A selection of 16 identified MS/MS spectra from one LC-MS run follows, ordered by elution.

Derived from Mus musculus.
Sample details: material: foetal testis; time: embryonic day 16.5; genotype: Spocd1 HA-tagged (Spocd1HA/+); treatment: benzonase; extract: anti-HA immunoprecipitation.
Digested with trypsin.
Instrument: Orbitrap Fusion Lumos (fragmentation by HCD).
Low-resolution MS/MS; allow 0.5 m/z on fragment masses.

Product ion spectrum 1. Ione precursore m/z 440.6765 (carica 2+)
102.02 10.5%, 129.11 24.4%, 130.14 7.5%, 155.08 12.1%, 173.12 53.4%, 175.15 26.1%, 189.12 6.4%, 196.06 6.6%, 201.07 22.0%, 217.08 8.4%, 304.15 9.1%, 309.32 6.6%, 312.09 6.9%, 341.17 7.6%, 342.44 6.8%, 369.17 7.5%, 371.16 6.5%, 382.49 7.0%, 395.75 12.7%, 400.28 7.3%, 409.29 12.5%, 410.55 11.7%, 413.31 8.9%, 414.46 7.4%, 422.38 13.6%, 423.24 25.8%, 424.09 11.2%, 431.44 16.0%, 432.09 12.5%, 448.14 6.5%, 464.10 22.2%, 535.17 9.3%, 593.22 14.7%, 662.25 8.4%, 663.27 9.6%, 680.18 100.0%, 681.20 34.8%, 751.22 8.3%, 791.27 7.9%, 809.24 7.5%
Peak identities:
ion	m/z
a2	173.12
y1	175.15
b2	201.07
y2	304.15
y3	464.10
y4	593.22
y5-H2O	662.25
y5-NH3	663.27
y5	680.18
y5+i	681.20
y6-H2O	791.27
y6	809.24
Top hit: AESEC(+57.02)ER
Match probability: 0.99
Molecular formula: C32H53N11O16S | Error: -0.9 ppm | Bonds covered: 6 of 6 | Source protein: Nuclear mitotic apparatus protein 1 (Numa1, E9Q7G0) | Residues whose order the peaks leave open: none

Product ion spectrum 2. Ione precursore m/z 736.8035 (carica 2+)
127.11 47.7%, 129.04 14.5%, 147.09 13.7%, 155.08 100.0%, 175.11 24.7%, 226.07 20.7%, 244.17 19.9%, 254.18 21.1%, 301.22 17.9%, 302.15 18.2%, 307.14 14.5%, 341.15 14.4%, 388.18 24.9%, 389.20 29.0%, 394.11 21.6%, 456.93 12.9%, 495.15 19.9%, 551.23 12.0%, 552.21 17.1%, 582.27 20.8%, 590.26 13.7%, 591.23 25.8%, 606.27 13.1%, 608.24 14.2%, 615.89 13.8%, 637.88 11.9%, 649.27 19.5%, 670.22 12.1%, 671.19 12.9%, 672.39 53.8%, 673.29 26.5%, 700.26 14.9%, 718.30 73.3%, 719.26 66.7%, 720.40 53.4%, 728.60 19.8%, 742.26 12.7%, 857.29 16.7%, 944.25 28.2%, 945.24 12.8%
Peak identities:
ion	m/z
a2	127.11
y1-H2O	129.04
y1	147.09
b2	155.08
a3	226.07
b3	254.18
y2	307.14
b4	341.15
y3	394.11
y4	495.15
y5	582.27
y6	742.26
y7	857.29
y8	944.25
y8+i	945.24
Top hit: GPVSSTSDC(+57.02)STSC(+57.02)K
Match probability: 0.99
Molecular formula: C55H93N17O26S2 | Error: +0.4 ppm | Bonds covered: 11 of 13 | Source protein: Trinucleotide repeat-containing gene 6A protein (Tnrc6a, Q3UHK8) | Residues whose order the peaks leave open: G1-P2, S5-T6

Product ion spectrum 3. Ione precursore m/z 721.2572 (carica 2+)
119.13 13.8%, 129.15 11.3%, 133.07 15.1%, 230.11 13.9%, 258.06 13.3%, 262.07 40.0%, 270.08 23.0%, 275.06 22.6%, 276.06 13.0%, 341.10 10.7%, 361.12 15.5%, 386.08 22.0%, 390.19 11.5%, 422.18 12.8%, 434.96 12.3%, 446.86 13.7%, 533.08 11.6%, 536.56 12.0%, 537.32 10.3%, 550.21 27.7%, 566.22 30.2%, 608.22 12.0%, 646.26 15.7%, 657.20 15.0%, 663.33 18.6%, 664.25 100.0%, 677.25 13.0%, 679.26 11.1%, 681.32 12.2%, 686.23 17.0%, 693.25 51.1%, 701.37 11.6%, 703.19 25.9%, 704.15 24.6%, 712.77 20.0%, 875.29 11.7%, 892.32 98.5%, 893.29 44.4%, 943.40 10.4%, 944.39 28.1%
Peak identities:
ion	m/z
a1	133.07
b2-NH3	258.06
b2	275.06
y5²⁺	341.10
y3	390.19
b3	434.96
y7²⁺	446.86
b4-NH3	533.08
y4 or b4	550.21
y5-NH3	664.25
y5	681.32
y7-NH3 or b7-NH3	875.29
y7	892.32
y7+i	893.29
Top hit: C(+57.02)NC(+57.02)DPNMC(+57.02)TNR
Match probability: 0.99
Molecular formula: C51H84N20O21S4 | Error: -0.3 ppm | Bonds covered: 5 of 10 | Source protein: Histone-lysine N-methyltransferase SETDB1 (Setdb1, O88974) | Residues whose order the peaks leave open: C1-N2, P5-N6, M7-C8, T9-R11

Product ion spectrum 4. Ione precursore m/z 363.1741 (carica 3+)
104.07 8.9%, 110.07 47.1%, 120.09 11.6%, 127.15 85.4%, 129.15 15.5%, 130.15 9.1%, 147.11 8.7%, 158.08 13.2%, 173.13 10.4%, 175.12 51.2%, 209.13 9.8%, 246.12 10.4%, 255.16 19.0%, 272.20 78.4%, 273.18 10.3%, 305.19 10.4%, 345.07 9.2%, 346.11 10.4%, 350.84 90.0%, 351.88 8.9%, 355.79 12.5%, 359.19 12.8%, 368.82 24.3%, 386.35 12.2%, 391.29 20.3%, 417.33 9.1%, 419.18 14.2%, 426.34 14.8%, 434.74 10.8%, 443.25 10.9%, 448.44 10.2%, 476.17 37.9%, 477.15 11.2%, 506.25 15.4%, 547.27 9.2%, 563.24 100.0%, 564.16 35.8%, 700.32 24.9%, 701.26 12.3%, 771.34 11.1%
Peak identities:
ion	m/z
M immonium	104.07
H immonium	110.07
F immonium	120.09
y1-NH3	158.08
y1	175.12
y2-NH3	255.16
y2	272.20
y6²⁺	350.84
y3	359.19
y7²⁺	386.35
y8²⁺	443.25
y4	506.25
y5	563.24
y5+i	564.16
y6	700.32
y6+i	701.26
y7	771.34
Top hit: AMNAHGFSPR
Match probability: 0.99
Molecular formula: C46H70N16O13S | Error: -2.2 ppm | Bonds covered: 8 of 9 | Source protein: Pikachurin (Egflam, Q4VBE4) | Residues whose order the peaks leave open: A1-M2

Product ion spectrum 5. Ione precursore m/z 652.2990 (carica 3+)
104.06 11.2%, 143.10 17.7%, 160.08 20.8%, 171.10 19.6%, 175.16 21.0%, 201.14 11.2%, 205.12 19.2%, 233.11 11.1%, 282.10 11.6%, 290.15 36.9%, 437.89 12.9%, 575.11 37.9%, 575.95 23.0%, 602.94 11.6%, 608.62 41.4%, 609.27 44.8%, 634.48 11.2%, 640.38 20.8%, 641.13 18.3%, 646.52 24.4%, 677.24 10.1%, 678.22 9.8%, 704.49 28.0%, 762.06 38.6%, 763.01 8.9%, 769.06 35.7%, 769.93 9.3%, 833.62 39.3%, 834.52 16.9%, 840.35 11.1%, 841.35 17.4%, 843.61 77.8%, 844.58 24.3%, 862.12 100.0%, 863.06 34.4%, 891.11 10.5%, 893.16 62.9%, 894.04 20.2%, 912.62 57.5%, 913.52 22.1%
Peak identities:
ion	m/z
M immonium	104.06
y1	175.16
a2	205.12
b2	233.11
y2 or b3	290.15
y7²⁺	437.89
y14³⁺	575.11
y15³⁺	608.62
y10²⁺	640.38
precursor-H2O³⁺	646.52
y11²⁺	704.49
y12²⁺	769.06
y13²⁺ or b14²⁺	833.62
y14²⁺	862.12
b15²⁺	891.11
y15²⁺	912.62
Top hit: MTGEEKEFEAIERDDR
Match probability: 0.99
Molecular formula: C80H127N23O32S | Error: +0.7 ppm | Bonds covered: 7 of 15 | Source protein: Cleavage and polyadenylation specificity factor subunit 1 (Cpsf1, Q9EPU4) | Residues whose order the peaks leave open: G3-E4, E7-E9, A10-D15

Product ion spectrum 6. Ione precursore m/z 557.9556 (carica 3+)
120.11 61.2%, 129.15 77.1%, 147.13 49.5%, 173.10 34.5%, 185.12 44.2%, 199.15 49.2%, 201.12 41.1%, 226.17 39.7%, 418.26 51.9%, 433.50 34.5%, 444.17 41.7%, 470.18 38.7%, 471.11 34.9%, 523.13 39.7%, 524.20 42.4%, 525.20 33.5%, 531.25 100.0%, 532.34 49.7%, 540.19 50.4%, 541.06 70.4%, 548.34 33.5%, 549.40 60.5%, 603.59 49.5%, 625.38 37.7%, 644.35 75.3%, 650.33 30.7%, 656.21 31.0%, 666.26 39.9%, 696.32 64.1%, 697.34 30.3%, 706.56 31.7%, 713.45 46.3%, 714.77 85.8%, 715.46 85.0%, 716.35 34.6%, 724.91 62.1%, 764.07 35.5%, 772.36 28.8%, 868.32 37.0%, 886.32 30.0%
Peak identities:
ion	m/z
y1-H2O	129.15
y1	147.13
b2	173.10
y4	418.26
b9²⁺	444.17
y5	531.25
y6	644.35
y13²⁺	650.33
y7	715.46
y7+i	716.35
b9	886.32
Top hit: DGSNPKAESAALIEAAK
Match probability: 0.99
Molecular formula: C70H118N20O27 | Error: -1.5 ppm | Bonds covered: 8 of 16 | Source protein: CCR4-NOT transcription complex subunit 10 (Cnot10, Q8BH15) | Residues whose order the peaks leave open: D1-G2, S3-N4, P5-S9, E14-A16

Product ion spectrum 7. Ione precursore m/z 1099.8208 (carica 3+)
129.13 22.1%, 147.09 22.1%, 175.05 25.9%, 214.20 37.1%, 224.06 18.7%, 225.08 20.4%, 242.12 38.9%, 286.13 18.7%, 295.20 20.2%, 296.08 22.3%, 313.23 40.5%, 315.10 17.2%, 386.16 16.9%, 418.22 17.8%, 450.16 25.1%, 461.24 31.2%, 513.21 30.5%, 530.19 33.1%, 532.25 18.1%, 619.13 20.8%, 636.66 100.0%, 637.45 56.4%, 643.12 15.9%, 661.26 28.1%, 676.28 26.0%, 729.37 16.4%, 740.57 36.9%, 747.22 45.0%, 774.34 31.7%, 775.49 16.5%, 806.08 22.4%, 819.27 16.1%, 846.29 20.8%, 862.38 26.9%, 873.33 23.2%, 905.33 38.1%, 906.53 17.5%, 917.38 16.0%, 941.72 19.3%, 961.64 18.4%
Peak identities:
ion	m/z
y1	147.09
b3	315.10
y3-H2O	386.16
y4	461.24
y5	532.25
y6	619.13
y7	676.28
b7-H2O or y8-H2O	729.37
y8 or b7	747.22
b8	846.29
y19²⁺	862.38
y10	905.33
y10+i	906.53
b9	917.38
y21²⁺	961.64
Top hit: DKADFAVVAGDEASPTTGGSSGENEGTAGSAGPC(+57.02)K
Match probability: 0.90
Molecular formula: C133H209N39O57S | Error: +0.9 ppm | Bonds covered: 11 of 34 | Source protein: DNA ligase 3 (Lig3, P97386) | Residues whose order the peaks leave open: D1-A3, D4-V8, G10-S14, P15-T16, T17-E25, G26-A28, G32-C34

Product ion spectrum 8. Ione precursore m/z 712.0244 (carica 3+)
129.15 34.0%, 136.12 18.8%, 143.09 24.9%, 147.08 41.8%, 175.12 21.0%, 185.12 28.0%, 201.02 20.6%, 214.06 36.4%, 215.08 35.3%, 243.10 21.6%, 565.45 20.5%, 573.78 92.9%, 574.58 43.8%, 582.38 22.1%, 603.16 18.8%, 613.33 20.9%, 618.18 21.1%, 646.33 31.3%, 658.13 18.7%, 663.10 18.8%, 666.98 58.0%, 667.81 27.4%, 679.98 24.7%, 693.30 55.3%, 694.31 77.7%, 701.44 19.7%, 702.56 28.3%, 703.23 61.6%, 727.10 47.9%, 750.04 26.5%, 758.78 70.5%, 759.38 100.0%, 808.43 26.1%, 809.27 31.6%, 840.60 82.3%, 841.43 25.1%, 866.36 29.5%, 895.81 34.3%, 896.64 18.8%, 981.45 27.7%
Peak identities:
ion	m/z
y1-H2O	129.15
Y immonium	136.12
b2	143.09
y1	147.08
b3	214.06
b6 or y11²⁺	618.18
y12²⁺	666.98
y13-H2O²⁺	701.44
y14-H2O²⁺	750.04
y14²⁺	758.78
b16²⁺	809.27
y15²⁺	840.60
Top hit: AAALQYPSPSAAQDM(+15.99)VDRVK
Match probability: 0.90
Molecular formula: C91H148N26O31S | Error: -0.5 ppm | Bonds covered: 7 of 19 | Source protein: Breast cancer anti-estrogen resistance protein 1 (Bcar1, Q61140) | Residues whose order the peaks leave open: L4-Q5, P7-S8, P9-V16, D17-V19

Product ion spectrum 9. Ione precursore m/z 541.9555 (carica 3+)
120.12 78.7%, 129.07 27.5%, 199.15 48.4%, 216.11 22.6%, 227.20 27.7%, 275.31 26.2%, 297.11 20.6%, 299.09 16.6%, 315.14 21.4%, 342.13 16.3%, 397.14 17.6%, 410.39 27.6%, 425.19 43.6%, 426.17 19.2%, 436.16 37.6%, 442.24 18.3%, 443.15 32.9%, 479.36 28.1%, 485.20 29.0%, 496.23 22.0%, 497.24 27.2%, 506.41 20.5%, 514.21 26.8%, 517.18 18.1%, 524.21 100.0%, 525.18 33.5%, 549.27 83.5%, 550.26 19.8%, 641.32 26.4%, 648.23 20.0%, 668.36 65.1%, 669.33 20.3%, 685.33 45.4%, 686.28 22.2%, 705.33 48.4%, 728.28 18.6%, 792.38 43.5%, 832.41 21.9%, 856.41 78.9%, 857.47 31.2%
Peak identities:
ion	m/z
F immonium	120.12
y4²⁺	275.31
y7²⁺	397.14
y3	436.16
b5	517.18
y4	549.27
y4+i	550.26
y5	648.23
b13²⁺	668.36
b7	685.33
b7+i	686.28
y6	705.33
y7	792.38
b8	832.41
Top hit: SSTKLPAFSGVIM(+15.99)NR
Match probability: 0.99
Molecular formula: C70H118N20O22S | Error: -0.2 ppm | Bonds covered: 8 of 14 | Source protein: SPOC domain-containing protein 1 (Spocd1, B1ASB6) | Residues whose order the peaks leave open: S1-L5, P6-A7, N14-R15

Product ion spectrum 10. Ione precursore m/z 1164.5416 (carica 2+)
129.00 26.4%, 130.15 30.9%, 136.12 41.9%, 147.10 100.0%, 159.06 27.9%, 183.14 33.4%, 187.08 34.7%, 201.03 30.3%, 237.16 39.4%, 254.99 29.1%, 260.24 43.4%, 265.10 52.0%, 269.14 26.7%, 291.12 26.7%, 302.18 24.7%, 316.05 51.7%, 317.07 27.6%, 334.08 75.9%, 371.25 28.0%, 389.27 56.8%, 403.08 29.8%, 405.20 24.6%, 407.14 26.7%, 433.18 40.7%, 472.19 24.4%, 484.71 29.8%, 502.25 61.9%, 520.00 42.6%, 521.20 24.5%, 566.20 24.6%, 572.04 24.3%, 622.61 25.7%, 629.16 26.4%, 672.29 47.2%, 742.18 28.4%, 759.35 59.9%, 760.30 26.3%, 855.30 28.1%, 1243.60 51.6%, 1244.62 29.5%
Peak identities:
ion	m/z
y1-H2O	129.00
y1	147.10
a2	237.16
y2	260.24
b2	265.10
b3-H2O	334.08
y3-H2O	371.25
y3	389.27
b4-H2O	433.18
y4	502.25
b5	566.20
y12²⁺	622.61
y6	672.29
y7	759.35
y7+i	760.30
y12	1243.60
y12+i	1244.62
Top hit: YTSVDTSSEDPGNSESGILELK
Match probability: 0.90
Molecular formula: C97H154N24O42 | Error: +1.5 ppm | Bonds covered: 9 of 21 | Source protein: Cytoplasmic dynein 2 heavy chain 1 (Dync2h1, Q45VK7) | Residues whose order the peaks leave open: Y1-T2, S3-D5, T6-D10, P11-E15, G17-I18

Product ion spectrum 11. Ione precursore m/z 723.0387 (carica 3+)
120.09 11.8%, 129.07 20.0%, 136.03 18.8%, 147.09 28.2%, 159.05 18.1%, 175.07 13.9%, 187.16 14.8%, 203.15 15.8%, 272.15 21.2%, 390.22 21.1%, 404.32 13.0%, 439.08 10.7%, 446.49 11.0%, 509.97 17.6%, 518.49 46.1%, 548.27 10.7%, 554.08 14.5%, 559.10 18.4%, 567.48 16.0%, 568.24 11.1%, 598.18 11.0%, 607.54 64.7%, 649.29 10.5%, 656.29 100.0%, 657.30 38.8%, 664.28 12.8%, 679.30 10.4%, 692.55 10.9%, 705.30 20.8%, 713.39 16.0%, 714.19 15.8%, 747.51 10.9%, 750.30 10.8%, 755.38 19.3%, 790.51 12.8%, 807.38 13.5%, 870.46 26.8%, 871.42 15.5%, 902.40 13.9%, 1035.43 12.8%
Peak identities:
ion	m/z
y1-H2O	129.07
Y immonium	136.03
y1	147.09
b8²⁺	404.32
b10²⁺	518.49
b12²⁺	649.29
y6	656.29
y6+i	657.30
b14-H2O²⁺	747.51
y7	755.38
b8	807.38
y8	870.46
y8+i	871.42
b9-H2O	902.40
b10	1035.43
Top hit: GPNGRDPLLDVYDVPPSVEK
Match probability: 0.90
Molecular formula: C96H151N25O32 | Error: -0.7 ppm | Bonds covered: 6 of 19 | Source protein: Breast cancer anti-estrogen resistance protein 1 (Bcar1, Q61140) | Residues whose order the peaks leave open: G1-L8, L9-D10, V11-Y12, P15-E19

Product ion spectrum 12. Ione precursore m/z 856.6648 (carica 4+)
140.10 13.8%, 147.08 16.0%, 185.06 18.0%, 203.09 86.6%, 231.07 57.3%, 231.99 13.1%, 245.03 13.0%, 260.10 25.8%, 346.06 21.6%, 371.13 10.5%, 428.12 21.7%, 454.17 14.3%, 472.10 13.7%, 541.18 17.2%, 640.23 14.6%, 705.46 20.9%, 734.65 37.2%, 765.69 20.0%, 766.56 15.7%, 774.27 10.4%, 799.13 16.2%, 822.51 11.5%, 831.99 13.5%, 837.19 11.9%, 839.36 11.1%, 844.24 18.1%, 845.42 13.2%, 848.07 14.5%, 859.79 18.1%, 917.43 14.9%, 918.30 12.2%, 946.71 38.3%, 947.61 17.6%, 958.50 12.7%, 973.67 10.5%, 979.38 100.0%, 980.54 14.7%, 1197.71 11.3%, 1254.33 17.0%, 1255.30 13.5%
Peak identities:
ion	m/z
y1	147.08
a2	203.09
b2	231.07
y2	260.10
b3	346.06
b5-H2O	472.10
y11²⁺	705.46
y20³⁺	765.69
b9 or y24³⁺	917.43
y15²⁺	946.71
y21²⁺	1197.71
y22²⁺	1254.33
Top hit: TEDGSPSNELVSGGSDNRVIHWELENNQVLK
Match probability: 0.90
Molecular formula: C144H227N43O54 | Error: -1.1 ppm | Bonds covered: 9 of 30 | Residues whose order the peaks leave open: T1-E2, G4-E9, S12-D16, N17-I20, H21-V29

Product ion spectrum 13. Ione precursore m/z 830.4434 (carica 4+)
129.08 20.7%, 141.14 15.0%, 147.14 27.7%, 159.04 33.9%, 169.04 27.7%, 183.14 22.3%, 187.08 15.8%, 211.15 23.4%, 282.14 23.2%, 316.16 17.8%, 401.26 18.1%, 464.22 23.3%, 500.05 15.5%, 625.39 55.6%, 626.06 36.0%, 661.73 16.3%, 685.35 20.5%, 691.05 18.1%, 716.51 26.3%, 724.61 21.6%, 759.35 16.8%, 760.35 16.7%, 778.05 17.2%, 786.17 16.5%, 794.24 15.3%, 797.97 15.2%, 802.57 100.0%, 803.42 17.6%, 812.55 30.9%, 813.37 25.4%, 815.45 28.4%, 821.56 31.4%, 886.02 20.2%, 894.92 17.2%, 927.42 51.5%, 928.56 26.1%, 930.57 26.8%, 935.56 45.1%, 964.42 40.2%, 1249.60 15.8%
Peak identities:
ion	m/z
y1-H2O	129.08
y1	147.14
a2	183.14
b2	211.15
b3	282.14
a4	401.26
y9²⁺	464.22
y10²⁺	500.05
y13²⁺	625.39
y19³⁺	626.06
b19³⁺	691.05
y7	759.35
b15²⁺	815.45
y9	927.42
y9+i	928.56
y27³⁺ or b17²⁺	935.56
y28³⁺	964.42
y13	1249.60
Top hit: LPAFSGVIMNREENAIQKAPGPAPASSPEVLK
Match probability: 0.90
Molecular formula: C147H240N40O45S | Error: +0.1 ppm | Bonds covered: 10 of 31 | Source protein: SPOC domain-containing protein 1 (Spocd1, B1ASB6) | Residues whose order the peaks leave open: L1-P2, S5-E13, N14-A15, I16-A19, P20-P22, P24-A25, S26-L31

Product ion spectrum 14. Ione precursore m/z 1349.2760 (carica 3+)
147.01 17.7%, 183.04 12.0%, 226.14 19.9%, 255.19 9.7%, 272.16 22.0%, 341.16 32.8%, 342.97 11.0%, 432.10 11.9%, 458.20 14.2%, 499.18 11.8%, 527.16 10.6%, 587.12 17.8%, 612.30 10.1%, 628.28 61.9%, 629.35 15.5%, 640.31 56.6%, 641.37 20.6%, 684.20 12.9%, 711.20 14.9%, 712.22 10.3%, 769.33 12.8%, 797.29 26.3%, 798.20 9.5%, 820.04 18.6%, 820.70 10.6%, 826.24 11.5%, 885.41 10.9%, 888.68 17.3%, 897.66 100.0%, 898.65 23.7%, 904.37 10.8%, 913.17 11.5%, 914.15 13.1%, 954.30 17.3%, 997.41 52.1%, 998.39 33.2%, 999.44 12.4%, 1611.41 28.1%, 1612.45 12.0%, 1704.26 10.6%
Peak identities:
ion	m/z
y2-NH3 or b5-H2O²⁺	255.19
y2	272.16
y3	432.10
a5 or y9²⁺	499.18
b5	527.16
a6	612.30
y5	628.28
y5+i	629.35
b6	640.31
b6+i	641.37
b7	711.20
y15²⁺	820.70
b8	826.24
y17²⁺	897.66
b17²⁺	913.17
y9	997.41
y9+i	998.39
y32²⁺	1704.26
Top hit: ADPQDLADPQDRGDSQDMPSLPGTSDEPIPSGQPVC(+57.02)PR
Match probability: 0.90
Molecular formula: C166H261N49O65S2 | Error: -0.1 ppm | Bonds covered: 11 of 37 | Source protein: Germ cell nuclear acidic protein (Gcna, A0A1D9BZF0) | Residues whose order the peaks leave open: A1-D5, P9-D17, M18-L21, P22-G23, T24-I29, P30-Q33, P34-V35, P37-R38

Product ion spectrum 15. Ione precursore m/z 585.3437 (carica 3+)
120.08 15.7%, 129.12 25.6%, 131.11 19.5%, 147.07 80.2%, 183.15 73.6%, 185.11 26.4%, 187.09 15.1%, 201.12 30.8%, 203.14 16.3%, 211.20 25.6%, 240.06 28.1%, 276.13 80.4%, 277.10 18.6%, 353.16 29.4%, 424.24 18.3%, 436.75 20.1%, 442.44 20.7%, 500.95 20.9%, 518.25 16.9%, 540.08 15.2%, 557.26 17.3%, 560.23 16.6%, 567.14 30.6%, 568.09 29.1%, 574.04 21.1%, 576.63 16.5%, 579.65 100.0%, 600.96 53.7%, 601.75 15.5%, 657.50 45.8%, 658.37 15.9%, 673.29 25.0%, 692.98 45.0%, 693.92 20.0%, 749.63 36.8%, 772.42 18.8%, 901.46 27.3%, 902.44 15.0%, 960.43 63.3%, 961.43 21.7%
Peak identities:
ion	m/z
b2-NH3	240.06
b3-NH3	353.16
b4-NH3	424.24
y7-H2O²⁺	442.44
y8²⁺	500.95
y9²⁺	557.26
y4	560.23
precursor-H2O³⁺	579.65
y10²⁺	600.96
y11²⁺	657.50
y5	673.29
y12²⁺	692.98
y13²⁺	749.63
y6	772.42
y7	901.46
y7+i	902.44
Top hit: QQLALSLVEVLQKER
Match probability: 0.99
Molecular formula: C77H136N22O24 | Error: -0.3 ppm | Bonds covered: 10 of 14 | Source protein: Focadhesin (Focad, A2AKG8) | Residues whose order the peaks leave open: Q12-R15

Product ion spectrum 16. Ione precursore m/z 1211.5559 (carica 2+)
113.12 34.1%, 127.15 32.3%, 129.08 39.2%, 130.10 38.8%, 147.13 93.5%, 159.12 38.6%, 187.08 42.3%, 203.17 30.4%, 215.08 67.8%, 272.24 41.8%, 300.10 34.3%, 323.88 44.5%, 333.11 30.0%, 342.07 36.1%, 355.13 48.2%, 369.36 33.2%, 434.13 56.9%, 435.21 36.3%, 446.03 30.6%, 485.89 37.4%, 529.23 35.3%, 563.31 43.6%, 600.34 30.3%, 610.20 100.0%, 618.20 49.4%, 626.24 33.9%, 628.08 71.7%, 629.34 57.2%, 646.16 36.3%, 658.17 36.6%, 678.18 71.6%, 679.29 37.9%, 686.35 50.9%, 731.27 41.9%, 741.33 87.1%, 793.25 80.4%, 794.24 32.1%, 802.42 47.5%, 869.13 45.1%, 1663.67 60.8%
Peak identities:
ion	m/z
y1-H2O	129.08
y1	147.13
W immonium	159.12
a2	187.08
b2	215.08
y3	333.11
b4-H2O	355.13
y4	434.13
y5	563.31
b6	646.16
y6	678.18
y6+i	679.29
b7-H2O	741.33
y7	793.25
y7+i	794.24
y15	1663.67
Top hit: TITGSWLWAAEEGNIDDETGEK
Match probability: 0.90
Molecular formula: C105H156N26O40 | Error: +0.0 ppm | Bonds covered: 9 of 21 | Source protein: G-protein coupled receptor-associated sorting protein 1 (Gprasp1, Q5U4C1) | Residues whose order the peaks leave open: T1-I2, T3-W6, W8-I15, G20-E21